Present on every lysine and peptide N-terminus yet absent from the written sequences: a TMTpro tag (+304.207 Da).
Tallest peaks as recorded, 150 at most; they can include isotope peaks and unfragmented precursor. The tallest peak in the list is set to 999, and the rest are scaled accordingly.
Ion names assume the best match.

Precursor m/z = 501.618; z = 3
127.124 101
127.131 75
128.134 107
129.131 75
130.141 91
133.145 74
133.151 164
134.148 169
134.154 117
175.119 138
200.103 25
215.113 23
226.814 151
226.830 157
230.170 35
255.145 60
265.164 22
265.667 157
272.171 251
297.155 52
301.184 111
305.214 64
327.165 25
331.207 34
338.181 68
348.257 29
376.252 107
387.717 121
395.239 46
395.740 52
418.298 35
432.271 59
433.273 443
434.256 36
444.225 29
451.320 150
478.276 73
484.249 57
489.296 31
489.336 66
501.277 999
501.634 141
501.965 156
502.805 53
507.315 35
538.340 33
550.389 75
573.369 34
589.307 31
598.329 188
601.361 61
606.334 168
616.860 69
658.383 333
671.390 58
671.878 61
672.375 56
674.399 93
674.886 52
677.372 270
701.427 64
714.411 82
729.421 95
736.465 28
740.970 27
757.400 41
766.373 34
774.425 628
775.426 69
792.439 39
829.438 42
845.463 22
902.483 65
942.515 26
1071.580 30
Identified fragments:
m/z 175.12: y1
m/z 331.21: y3
m/z 478.28: y4
m/z 606.33: y5
m/z 677.37: y6
m/z 774.43: y7
m/z 387.72: y7++
m/z 845.46: y8
m/z 902.48: y9
m/z 376.25: b1
m/z 433.27: b2
m/z 601.36: b4
m/z 658.38: b5
m/z 729.42: b6
m/z 589.31: y5-NH3
m/z 757.40: y7-NH3
m/z 348.26: a1
m/z 573.37: a4
m/z 701.43: a6
m/z 200.10: AQ internal
m/z 297.16: PAQ internal
m/z 444.23: PAQF internal
m/z 305.21: cleaved tag
m/z 127.12: tag reporter
m/z 127.13: tag reporter
m/z 128.13: tag reporter
m/z 129.13: tag reporter
m/z 130.14: tag reporter
m/z 133.15: tag reporter
m/z 133.15: tag reporter
m/z 134.15: tag reporter
m/z 134.15: tag reporter
m/z 775.43: y7 13C
Peptide call: AGPAGAPAQFGVR (prob. 99%)
Mods: only the fixed ones | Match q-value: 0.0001 | Source protein: Phospholipase D family protein (Bd1516, Q6MMV7) | Species: Bdellovibrio bacteriovorus | Neutral mass: 1501.832 Da | Residues whose order the peaks leave open: P3-A4, G11-V12

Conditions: The analysed material came from Bdellovibrio bacteriovorus HD100. Recorded for this sample: strain: HD100 and K-12 MG1655; material: cell pellet; genotype: wild type; medium: Ca/HEPES buffer. The proteins underwent trypsin digestion. Data acquired on Orbitrap Fusion Lumos.